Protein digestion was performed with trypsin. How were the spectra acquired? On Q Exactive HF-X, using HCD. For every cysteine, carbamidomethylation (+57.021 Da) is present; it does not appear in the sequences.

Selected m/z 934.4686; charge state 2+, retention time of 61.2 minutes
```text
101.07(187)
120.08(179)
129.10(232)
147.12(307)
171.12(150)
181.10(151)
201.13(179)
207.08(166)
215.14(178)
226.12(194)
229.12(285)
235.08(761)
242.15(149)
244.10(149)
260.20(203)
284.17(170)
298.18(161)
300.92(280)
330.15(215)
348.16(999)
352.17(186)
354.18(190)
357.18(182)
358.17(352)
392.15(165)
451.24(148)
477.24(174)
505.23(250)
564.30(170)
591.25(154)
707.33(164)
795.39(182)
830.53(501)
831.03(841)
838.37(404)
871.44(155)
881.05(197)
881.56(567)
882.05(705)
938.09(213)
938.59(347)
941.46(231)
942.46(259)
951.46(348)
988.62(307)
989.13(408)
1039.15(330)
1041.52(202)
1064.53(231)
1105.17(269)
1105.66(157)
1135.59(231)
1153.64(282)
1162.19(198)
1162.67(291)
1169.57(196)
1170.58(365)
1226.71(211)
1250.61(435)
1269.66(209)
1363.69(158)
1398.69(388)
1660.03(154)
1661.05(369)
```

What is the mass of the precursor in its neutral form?
From (m/z − 1.00728) × 2 we get 1866.923 Da.

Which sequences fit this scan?
1. IDEFIDALIMEDQTSK, probability 99%

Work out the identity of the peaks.
1250.61,y11
838.37,y7
358.17,b3
951.46,y8
147.12,y1
229.12,b2
505.23,b4
129.10,y1-H2O
1135.59,y10
101.07,immonium Q
201.13,a2
120.08,immonium F
707.33,y6
1363.69,y12

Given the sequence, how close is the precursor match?
The theoretical m/z is 934.4533, which gives an error of +16.3 ppm.

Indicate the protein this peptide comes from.
Peptide chain release factor 1 (prfA, A0A1D2KDG6, Brochothrix thermosphacta), residues 335 to 350.